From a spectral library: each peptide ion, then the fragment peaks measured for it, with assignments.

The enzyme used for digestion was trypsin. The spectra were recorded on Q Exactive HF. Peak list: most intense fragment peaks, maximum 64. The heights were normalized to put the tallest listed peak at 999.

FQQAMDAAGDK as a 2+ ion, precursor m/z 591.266
101.071 / 88 (imm Q)
102.055 / 61
110.071 / 110
120.080 / 999 (imm F)
129.102 / 269 (y1-18)
130.086 / 78 (y1-17)
134.081 / 50
136.075 / 202
143.081 / 138
147.112 / 134 (y1)
155.081 / 58
165.102 / 369
173.091 / 149
174.058 / 65
175.118 / 133
185.091 / 47
192.068 / 402
200.102 / 40 (int. AAG)
200.138 / 39
201.086 / 232
209.642 / 54
209.673 / 80
209.931 / 41
224.040 / 260
228.133 / 231
235.143 / 55
240.097 / 66
242.081 / 54
258.107 / 47 (int. DAA)
259.107 / 116 (b2-17)
260.040 / 45
262.138 / 51 (y2)
271.175 / 46
272.170 / 159
276.132 / 210 (b2)
278.050 / 47
299.170 / 66
311.133 / 66
318.110 / 47 (int. AMD)
319.160 / 143 (y3)
343.207 / 75
390.197 / 99 (y4)
394.218 / 44
400.221 / 49
431.886 / 50
461.232 / 132 (y5)
508.728 / 102 (y10-18^2+)
535.779 / 48
564.292 / 181
568.321 / 166
576.262 / 121 (y6)
625.340 / 439
656.329 / 52
707.296 / 148 (y7)
736.367 / 94
737.862 / 64
753.398 / 269
778.340 / 199 (y8)
882.440 / 215
888.380 / 59 (y9-18)
889.367 / 182 (y9-17)
906.387 / 163 (y9)
953.478 / 112
1017.420 / 61 (b10-18)
How sure: very high

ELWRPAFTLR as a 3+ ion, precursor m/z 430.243
102.055 / 43 (a1)
104.016 / 23
112.086 / 23 (imm R-17)
115.086 / 52
116.070 / 24
120.080 / 170 (imm F)
129.101 / 40
130.065 / 163
132.080 / 48
141.101 / 25
149.044 / 125
157.108 / 24 (y1-18)
158.091 / 45 (y1-17)
159.091 / 258 (imm W)
167.054 / 163
168.055 / 46
169.052 / 23
170.058 / 29
172.107 / 23
175.118 / 227 (y1)
187.085 / 38
197.128 / 112
209.747 / 113
215.138 / 109 (a2)
224.039 / 66
226.043 / 24
229.128 / 47
230.128 / 44
246.156 / 76
258.121 / 40
271.177 / 22 (y2-17)
288.200 / 37 (y2)
326.159 / 51
341.017 / 59
342.017 / 179
343.015 / 68
343.185 / 36
343.994 / 25
344.977 / 45
353.214 / 23
359.027 / 365
360.027 / 999
361.025 / 399
389.251 / 109 (y3)
390.248 / 25
415.034 / 23
432.233 / 156
438.242 / 98
470.289 / 27
503.271 / 296
523.797 / 304 (y8^2+)
536.317 / 120 (y4)
567.303 / 163 (b4-18)
580.340 / 48 (y9^2+)
599.338 / 47
607.350 / 51 (y5)
616.354 / 81
642.383 / 25
670.375 / 87
687.390 / 29 (y6-17)
704.410 / 150 (y6)
705.402 / 59
707.393 / 26
735.387 / 37 (b6-18)
How sure: very high

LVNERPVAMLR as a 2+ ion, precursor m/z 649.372
110.071 / 365
120.080 / 346
129.102 / 946
132.076 / 97
136.075 / 234
147.112 / 164
158.092 / 140 (y1-17)
173.127 / 318
175.118 / 967 (y1)
183.075 / 176
185.164 / 570 (a2)
192.068 / 219
200.102 / 528
201.122 / 214
210.110 / 142
213.158 / 302 (b2)
224.040 / 765
225.098 / 149
226.036 / 107
229.116 / 194
243.108 / 233
257.159 / 136
258.143 / 193
271.174 / 114 (y2-17)
275.170 / 215
276.133 / 194
313.186 / 106
362.701 / 236
363.205 / 272
371.707 / 151
376.186 / 142
387.197 / 331
421.753 / 251 (y7^2+)
422.246 / 227
458.235 / 184
571.322 / 251
612.346 / 155 (b5)
631.317 / 236
633.318 / 97
640.795 / 129
642.354 / 999
672.307 / 193
686.403 / 496 (y6)
687.398 / 97
741.425 / 309
742.416 / 97
743.342 / 223
813.349 / 147
825.464 / 104 (y7-17)
842.472 / 371
879.506 / 124 (b8)
913.349 / 159
954.498 / 104
970.526 / 130
983.441 / 134
1010.542 / 237 (b9)
1013.559 / 525
1026.435 / 148
1068.557 / 300 (y9-17)
1084.574 / 184
1095.635 / 182 (a10)
1096.523 / 132
1123.618 / 109 (b10)
1124.605 / 118
How sure: very high